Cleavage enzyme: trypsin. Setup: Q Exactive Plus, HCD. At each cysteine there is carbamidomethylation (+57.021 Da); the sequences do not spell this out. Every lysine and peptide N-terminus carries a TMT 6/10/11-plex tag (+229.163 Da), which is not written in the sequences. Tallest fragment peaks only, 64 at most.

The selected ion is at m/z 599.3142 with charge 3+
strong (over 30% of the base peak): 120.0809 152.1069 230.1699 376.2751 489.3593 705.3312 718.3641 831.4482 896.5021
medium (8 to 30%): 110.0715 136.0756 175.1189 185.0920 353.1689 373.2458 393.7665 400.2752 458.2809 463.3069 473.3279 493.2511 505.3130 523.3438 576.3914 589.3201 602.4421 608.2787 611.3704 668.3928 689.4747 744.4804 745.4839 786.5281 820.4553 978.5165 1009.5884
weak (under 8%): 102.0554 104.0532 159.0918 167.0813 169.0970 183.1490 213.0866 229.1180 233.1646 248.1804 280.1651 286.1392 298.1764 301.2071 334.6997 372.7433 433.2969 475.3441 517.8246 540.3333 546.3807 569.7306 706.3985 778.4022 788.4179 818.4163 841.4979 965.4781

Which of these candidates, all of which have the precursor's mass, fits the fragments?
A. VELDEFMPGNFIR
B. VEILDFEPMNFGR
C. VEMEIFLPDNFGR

C, VEMEIFLPDNFGR. Matched ions (b and y): 2 for A, 3 for B and 12 for C.

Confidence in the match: confident
Fragment matches: {"120.08": "imm(F)", "705.33": "y6", "718.36": "b4", "831.45": "b5", "230.17": "intact tag", "353.17": "y6++", "493.25": "y4", "978.52": "b6", "458.28": "b2", "175.12": "y1", "608.28": "y5", "589.32": "b3", "818.42": "y7", "104.05": "imm(M)", "965.48": "y8", "102.06": "imm(E)"}